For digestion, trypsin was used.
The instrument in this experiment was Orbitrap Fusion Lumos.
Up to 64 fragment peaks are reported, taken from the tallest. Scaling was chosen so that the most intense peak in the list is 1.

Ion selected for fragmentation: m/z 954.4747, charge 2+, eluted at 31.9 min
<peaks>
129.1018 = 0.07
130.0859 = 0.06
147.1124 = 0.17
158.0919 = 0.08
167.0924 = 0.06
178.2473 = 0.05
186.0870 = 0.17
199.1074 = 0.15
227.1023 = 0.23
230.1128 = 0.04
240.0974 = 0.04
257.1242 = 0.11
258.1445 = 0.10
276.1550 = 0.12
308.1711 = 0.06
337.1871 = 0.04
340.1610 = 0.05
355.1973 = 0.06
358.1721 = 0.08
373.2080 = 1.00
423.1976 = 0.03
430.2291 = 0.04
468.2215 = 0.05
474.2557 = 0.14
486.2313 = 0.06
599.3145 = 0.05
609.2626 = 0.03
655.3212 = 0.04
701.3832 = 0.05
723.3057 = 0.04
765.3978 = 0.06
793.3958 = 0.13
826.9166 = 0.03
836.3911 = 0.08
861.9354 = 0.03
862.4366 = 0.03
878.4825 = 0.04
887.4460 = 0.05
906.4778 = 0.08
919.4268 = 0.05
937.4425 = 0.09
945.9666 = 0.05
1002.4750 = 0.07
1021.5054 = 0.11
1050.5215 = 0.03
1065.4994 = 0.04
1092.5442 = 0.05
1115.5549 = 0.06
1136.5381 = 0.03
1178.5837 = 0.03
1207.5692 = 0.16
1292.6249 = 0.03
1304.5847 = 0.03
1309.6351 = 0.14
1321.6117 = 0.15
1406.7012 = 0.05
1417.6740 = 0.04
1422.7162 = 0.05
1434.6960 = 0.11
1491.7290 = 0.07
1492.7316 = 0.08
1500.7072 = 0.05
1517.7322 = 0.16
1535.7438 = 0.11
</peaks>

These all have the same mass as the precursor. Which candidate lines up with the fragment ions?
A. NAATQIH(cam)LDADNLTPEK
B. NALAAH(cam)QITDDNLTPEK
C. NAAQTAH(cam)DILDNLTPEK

Answer: A

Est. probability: 90%
Peak annotations: 373.2080 (y3); 227.1023 (internal PE); 147.1124 (y1); 186.0870 (b2); 1207.5692 (b11); 1517.7322 (b14-H2O); 1321.6117 (b12); 199.1074 (internal TP); 474.2557 (y4); 1309.6351 (y11); 793.3958 (b7); 276.1550 (y2); 1434.6960 (b13); 257.1242 (b3); 1535.7438 (b14); 1021.5054 (b9); 258.1445 (y2-H2O); 906.4778 (b8); 358.1721 (b4); 158.0919 (a2); 129.1018 (y1-H2O); 1002.4750 (y9); 486.2313 (b5); 355.1973 (y3-H2O); 1115.5549 (y10); 130.0859 (y1-NH3); 765.3978 (a7); 308.1711 (internal IH(cam)); 887.4460 (y8); 599.3145 (b6); 701.3832 (y6); 1422.7162 (y12); 468.2215 (b5-H2O); 945.9666 (parent-NH3^2); 1092.5442 (b10); 340.1610 (b4-H2O); 1406.7012 (a13); 655.3212 (y11^2); 240.0974 (b3-NH3); 878.4825 (a8); 230.1128 (internal TQ); 1417.6740 (b13-NH3); 1304.5847 (b12-NH3); 862.4366 (y15^2+i); 423.1976 (internal H(cam)LD); 861.9354 (y15^2)